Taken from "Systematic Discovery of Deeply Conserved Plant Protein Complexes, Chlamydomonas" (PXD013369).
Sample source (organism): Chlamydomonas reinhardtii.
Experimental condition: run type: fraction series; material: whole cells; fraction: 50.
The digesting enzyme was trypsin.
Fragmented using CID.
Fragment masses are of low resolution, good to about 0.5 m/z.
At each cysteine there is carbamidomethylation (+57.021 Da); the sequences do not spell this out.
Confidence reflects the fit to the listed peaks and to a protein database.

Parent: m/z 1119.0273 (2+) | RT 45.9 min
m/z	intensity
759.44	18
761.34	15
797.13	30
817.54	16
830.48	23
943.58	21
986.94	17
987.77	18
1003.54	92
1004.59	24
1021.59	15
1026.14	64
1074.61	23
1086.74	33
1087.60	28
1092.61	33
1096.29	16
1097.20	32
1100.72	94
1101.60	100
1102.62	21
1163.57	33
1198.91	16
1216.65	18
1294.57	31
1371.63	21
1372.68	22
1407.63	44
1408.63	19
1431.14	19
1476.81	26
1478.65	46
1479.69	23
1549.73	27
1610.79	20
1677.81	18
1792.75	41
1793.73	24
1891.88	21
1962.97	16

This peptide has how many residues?
Peptide length = 21 residues.

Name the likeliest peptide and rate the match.
ADRDESSPYAAMLAAQDVAQK
Match confidence: 0.99

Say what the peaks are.
1003.54 [b9-H2O+] | 1026.14 [y19++] | 1478.65 [b14+] | 1407.63 [b13+] | 1792.75 [b17+] | 1092.61 [b10+] | 1163.57 [b11+] | 1294.57 [b12+] | 1549.73 [b15+] | 1476.81 [y14+] | 1004.59 [b9-H2O+ isotope] | 1793.73 [b17+ isotope] | 1479.69 [b14+ isotope] | 830.48 [y8+] | 1074.61 [y10+] | 943.58 [y9+] | 1891.88 [b18+] | 1408.63 [b13+ isotope] | 759.44 [y7+] | 1677.81 [b16+] | 1216.65 [y12+] | 1962.97 [b19+] | 761.34 [b7+] | 1021.59 [b9+]